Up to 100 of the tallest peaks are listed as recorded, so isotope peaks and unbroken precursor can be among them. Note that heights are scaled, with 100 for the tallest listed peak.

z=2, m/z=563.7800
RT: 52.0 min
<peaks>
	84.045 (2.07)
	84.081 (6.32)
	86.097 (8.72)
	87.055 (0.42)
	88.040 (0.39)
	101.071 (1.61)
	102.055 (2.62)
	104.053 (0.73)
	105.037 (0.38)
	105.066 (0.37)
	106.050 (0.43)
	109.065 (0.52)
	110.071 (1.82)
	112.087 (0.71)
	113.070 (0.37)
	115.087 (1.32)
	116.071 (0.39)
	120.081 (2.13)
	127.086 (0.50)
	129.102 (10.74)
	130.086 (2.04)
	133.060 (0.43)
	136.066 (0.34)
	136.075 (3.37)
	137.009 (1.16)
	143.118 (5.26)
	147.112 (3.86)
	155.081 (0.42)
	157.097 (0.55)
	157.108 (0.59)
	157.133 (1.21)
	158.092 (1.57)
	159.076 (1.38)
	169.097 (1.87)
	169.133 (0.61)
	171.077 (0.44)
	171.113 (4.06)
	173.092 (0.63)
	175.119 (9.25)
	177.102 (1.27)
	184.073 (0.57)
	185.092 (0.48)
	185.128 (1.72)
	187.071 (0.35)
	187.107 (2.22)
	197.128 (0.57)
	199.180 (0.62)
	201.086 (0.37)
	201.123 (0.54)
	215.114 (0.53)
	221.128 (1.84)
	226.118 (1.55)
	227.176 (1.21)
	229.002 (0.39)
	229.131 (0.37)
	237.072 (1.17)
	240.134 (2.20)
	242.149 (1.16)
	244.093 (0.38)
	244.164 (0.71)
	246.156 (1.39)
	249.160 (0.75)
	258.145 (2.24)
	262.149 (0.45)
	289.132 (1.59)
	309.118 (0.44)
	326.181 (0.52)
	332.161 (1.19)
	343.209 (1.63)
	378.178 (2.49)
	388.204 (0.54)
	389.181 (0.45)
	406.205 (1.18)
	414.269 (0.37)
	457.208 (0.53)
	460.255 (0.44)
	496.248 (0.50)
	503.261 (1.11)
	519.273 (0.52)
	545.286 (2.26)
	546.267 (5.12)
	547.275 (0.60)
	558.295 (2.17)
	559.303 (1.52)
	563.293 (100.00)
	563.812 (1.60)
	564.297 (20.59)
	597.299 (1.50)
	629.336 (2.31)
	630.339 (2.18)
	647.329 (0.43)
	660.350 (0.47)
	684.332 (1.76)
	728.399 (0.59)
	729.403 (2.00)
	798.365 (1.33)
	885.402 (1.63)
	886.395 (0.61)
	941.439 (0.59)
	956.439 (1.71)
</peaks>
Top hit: GLASNSTFSSR - high
PTMs: none | Monoisotopic mass: 1125.5415 Da | Error: +3.5 ppm | Bonds covered: 8 of 10 | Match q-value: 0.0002 | Measured neutral mass: 1125.545 Da | Order not shown by the fragments: G1-L2, F8-S9
Assignments: 86.097 L/I immonium, 87.055 N immonium, 112.087 R-NH3 immonium, 120.081 F immonium, 143.118 a2, 157.108 y1-H2O, 158.092 y1-NH3, 171.113 b2, 175.119 y1, 242.149 b3, 262.149 y2, 496.248 y4, 597.299 y5, 684.332 y6, 798.365 y7, 885.402 y8, 956.439 y9

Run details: The study's record names Macaca mulatta and Rattus norvegicus. Sample details: material: dorsolateral prefrontal cortex; time: 19.5 years of age; age group: aged, low tau phosphorylation; extract: heat-stable fraction, total lysate (unenriched). The digest was prepared with trypsin. The spectra were recorded on Q Exactive.